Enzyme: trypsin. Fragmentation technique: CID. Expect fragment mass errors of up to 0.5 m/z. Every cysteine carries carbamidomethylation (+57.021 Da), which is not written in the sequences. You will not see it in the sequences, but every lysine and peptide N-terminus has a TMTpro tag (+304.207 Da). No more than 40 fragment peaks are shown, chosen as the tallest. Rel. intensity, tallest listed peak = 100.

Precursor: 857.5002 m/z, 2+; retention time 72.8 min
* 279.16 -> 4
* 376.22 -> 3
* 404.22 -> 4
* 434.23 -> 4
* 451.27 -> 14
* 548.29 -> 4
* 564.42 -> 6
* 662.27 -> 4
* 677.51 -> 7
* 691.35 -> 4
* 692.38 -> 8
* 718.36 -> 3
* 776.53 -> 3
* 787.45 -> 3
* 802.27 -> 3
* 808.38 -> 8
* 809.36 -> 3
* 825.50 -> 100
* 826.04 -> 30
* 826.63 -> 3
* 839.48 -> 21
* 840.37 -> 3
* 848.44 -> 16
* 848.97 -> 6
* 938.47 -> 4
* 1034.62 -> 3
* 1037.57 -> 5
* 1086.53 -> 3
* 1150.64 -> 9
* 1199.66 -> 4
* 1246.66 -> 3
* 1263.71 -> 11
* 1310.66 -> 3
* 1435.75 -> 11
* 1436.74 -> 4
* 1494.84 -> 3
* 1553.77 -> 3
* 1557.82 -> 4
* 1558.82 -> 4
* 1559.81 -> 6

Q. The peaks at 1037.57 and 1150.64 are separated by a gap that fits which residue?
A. The distance between the peaks is 113.07, which fits the residue mass of leucine or isoleucine (L/I), 113.08.

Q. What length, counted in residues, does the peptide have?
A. A total of 9 residues.

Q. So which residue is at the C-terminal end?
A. Lysine (K)

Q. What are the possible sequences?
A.
#1 VM[Oxidation]EEEVLIK	0.99

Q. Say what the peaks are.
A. precursor-H2O++ 848.44; y1 451.27; b8 1263.71; b7 1150.64; y3 677.51; y2 564.42; b6 1037.57; b3-H2O 662.27; b1 404.22; y1-NH3 434.23; b5 938.47; y8 1310.66; b8-NH3 1246.66; y4 776.53; y6 1034.62; a1 376.22

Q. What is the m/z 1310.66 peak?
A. m/z 1310.66 is y8: the last 8 residues (MEEEVLIK), charge 1+.